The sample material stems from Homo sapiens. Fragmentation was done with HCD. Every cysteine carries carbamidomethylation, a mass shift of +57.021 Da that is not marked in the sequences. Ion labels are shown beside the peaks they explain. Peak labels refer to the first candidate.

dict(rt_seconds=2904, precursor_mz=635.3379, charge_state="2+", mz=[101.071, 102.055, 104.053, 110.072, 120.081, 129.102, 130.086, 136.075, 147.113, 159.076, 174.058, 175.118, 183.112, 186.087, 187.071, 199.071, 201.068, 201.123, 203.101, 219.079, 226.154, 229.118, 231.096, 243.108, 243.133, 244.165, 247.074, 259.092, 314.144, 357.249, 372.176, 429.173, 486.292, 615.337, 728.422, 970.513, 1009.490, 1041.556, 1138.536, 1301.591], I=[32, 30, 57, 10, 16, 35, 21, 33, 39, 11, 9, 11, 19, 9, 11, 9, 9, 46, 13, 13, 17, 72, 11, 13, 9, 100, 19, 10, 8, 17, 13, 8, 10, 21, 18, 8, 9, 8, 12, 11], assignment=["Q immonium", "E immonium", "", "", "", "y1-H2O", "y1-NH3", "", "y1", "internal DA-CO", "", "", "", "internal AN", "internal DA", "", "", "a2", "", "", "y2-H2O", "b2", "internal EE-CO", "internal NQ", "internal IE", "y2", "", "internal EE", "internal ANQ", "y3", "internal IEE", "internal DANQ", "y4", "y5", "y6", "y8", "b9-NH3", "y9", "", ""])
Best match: LDANQIEELPK
Estimated probability: 99%
Modified residues: none | Molecular formula: C55H92N14O20 | Theoretical neutral mass: 1268.6612 Da | Explained intensity: 71% | Bonds covered: 8 of 10 | Measured neutral mass: 1268.661 Da | Order not shown by the fragments: L1-D2, N4-Q5